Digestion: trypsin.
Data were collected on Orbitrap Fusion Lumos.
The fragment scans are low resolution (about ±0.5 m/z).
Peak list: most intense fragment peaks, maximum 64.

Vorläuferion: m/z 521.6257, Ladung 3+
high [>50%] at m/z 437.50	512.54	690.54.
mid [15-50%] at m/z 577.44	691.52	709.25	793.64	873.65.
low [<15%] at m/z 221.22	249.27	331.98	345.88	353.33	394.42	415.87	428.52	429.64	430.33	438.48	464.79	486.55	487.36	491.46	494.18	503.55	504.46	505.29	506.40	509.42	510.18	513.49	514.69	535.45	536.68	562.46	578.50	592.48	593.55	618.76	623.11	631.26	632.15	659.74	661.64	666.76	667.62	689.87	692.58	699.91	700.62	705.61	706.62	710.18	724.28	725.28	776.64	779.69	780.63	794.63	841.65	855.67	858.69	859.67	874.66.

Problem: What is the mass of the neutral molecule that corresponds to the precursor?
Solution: 1561.855 Da, the result of (m/z minus 1.00728) times 3.

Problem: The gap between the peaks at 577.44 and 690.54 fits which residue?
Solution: Gap 113.10: leucine or isoleucine (L/I), residue mass 113.08.

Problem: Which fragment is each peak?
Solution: 394.42 -> b7++; 428.52 -> y8-H2O++; 437.50 -> y8++; 486.55 -> b9++; 491.46 -> y4; 577.44 -> b5; 578.50 -> b5 isotope; 592.48 -> y5; 593.55 -> y5 isotope; 690.54 -> b6; 691.52 -> b6 isotope; 705.61 -> y6; 706.62 -> y6 isotope; 709.25 -> b13++ or y13-H2O++; 776.64 -> y7; 858.69 -> b8; 859.67 -> b8 isotope; 873.65 -> y8; 874.66 -> y8 isotope

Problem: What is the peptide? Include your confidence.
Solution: KYGEVLPALTNMVK 0.99

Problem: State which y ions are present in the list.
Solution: y4, y5, y6, y7 and y8.

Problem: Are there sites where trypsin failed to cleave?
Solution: 1 altogether: after K1.

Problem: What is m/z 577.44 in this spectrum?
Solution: The ion b5 accounts for m/z 577.44: the first 5 residues (KYGEV), charge 1+.